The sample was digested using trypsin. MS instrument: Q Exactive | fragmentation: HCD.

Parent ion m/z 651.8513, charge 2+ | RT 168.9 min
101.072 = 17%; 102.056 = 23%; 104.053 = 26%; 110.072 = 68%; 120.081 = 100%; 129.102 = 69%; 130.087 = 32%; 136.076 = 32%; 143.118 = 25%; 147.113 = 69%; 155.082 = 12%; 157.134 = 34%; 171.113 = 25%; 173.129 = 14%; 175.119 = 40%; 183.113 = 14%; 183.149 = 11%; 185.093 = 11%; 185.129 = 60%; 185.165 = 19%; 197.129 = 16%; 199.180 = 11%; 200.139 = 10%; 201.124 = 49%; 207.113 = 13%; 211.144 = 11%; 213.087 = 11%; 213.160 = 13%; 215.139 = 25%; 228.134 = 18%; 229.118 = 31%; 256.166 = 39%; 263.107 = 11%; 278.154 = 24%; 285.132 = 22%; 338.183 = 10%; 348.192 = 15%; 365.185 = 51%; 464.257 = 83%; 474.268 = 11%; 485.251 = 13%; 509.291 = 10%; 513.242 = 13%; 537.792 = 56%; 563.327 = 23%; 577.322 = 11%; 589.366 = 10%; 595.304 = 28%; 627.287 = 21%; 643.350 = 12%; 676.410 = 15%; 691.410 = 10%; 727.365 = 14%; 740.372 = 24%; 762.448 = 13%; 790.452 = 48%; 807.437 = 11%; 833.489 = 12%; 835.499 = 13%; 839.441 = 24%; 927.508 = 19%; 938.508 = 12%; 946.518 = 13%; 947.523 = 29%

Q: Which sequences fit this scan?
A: LDFHNIVVSMK
Confidence: secure, 99%

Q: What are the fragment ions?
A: 147.113 y1, 278.154 y2, 365.185 y3, 464.257 y4, 563.327 y5, 676.410 y6, 790.452 y7, 927.508 y8, 537.792 y9++, 595.304 y10++, 229.118 b2, 513.242 b4, 627.287 b5, 740.372 b6, 839.441 b7, 938.508 b8, 129.102 y1-H2O, 130.087 y1-NH3, 201.124 a2, 348.192 a3, 485.251 a4, 185.165 int(IV-CO), 200.139 int(NI-CO), 213.160 int(IV), 228.134 int(NI), 104.053 imm(M), 110.072 imm(H), 120.081 imm(F)

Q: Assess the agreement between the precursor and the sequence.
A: The m/z calculates to 651.8474, so the error is +6.0 ppm.

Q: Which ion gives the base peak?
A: The peak at m/z 120.081 belongs to imm(F), i.e. the immonium ion of phenylalanine.

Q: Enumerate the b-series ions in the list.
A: b2, b4, b5, b6, b7 and b8.

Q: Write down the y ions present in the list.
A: y1, y2, y3, y4, y5, y6, y7, y8, y9 and y10.